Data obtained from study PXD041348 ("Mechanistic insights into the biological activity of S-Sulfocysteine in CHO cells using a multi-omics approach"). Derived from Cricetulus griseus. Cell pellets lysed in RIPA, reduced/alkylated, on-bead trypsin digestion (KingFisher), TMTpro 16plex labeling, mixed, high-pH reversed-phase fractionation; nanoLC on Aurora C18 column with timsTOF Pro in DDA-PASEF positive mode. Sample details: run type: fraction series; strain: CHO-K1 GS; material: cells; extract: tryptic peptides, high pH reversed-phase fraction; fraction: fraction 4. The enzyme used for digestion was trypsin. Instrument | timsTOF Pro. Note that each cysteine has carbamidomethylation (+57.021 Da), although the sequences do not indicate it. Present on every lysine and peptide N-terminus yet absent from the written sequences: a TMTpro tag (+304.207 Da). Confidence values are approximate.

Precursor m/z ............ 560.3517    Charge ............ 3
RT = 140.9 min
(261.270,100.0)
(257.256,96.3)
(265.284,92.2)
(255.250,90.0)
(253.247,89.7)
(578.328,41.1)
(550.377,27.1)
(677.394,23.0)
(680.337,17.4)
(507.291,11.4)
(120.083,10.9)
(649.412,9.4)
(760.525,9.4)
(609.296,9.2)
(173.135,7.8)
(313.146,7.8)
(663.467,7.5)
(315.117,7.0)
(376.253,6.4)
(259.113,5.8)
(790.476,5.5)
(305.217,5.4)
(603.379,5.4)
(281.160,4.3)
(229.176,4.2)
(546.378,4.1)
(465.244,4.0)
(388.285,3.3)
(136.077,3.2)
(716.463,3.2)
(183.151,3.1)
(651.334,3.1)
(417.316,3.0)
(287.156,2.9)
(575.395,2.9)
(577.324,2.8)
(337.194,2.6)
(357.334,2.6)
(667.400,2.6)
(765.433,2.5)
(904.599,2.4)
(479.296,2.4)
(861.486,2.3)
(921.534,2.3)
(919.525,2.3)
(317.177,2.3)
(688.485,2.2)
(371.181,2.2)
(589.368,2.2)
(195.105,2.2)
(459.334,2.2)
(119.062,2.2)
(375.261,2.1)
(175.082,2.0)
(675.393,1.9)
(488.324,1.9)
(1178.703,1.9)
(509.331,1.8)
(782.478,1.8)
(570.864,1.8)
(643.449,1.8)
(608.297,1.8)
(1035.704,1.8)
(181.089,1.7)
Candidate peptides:
* AMAVLEPLKV - 0.90
Molecular formula: C65[13C]14H137N13[15N]4O19S
Calculated monoisotopic mass: 1678.0348 Da
Error: -0.9 ppm
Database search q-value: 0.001
Precursor neutral mass: 1678.033 Da
Termini: one end was not made by the enzyme
Order not shown by the fragments: L8-V10
Identified fragments: {"663.467": "y3+", "760.525": "y4+", "376.253": "b1+", "507.291": "b2+", "578.328": "b3+", "677.394": "b4+", "790.476": "b5+", "919.525": "b6+", "479.296": "a2+"}